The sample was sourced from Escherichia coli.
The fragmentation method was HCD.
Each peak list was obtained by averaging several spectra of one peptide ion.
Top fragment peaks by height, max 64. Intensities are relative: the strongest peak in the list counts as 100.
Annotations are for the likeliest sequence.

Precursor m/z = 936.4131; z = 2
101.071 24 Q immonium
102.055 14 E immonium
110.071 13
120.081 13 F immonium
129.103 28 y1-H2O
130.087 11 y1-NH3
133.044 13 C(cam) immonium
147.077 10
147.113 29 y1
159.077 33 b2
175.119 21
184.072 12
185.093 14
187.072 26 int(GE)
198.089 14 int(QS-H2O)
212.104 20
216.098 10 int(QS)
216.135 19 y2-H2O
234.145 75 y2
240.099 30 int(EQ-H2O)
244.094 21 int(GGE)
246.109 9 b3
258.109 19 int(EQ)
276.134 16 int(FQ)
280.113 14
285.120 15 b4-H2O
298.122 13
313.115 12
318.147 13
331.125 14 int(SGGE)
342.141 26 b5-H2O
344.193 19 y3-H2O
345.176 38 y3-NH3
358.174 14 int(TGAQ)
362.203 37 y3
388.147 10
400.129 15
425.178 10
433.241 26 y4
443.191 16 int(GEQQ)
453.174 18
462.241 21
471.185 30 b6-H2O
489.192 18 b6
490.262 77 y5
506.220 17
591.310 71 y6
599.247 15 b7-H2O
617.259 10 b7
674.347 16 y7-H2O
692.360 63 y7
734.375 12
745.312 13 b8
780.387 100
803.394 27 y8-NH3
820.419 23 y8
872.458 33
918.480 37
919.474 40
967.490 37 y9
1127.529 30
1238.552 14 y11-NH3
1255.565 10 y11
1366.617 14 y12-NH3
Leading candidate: TGSGGEQQC(cam)FQTTGAQSK 0.99
Formula: C74H118N24O31S
Theoretical neutral mass: 1870.8116 Da
Explained intensity: 68%
Cleavages seen: 14 of 17
Species: Escherichia coli